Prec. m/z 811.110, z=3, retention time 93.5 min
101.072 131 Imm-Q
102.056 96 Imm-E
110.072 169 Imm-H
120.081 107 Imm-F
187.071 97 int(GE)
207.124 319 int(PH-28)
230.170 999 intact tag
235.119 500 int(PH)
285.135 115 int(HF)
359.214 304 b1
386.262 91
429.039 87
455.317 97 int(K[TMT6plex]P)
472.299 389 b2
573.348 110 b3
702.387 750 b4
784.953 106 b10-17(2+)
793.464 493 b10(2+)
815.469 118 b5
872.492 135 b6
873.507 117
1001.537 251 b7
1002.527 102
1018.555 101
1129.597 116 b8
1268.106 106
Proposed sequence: [TMT6plex]-ELTELGEQVK[TMT6plex]PHFEGIF
Probability: 0.99
Intensity explained: 90%; Backbone bonds with an ion: 9 of 16; Source protein: Apolipoprotein A-Ib (apoa1b, A0A0R4IKF0); Protein positions: 231-247; Organism: Danio rerio; Cleavage: one end was not made by the enzyme

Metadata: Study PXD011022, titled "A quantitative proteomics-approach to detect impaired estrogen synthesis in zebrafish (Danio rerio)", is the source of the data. The sample was obtained from Danio rerio. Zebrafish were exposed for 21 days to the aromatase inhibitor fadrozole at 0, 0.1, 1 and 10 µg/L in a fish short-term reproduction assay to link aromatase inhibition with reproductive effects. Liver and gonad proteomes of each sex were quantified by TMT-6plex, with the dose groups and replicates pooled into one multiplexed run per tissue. The sample: material: liver; time: 21 days exposure. Protease: trypsin. Instrument = Q Exactive.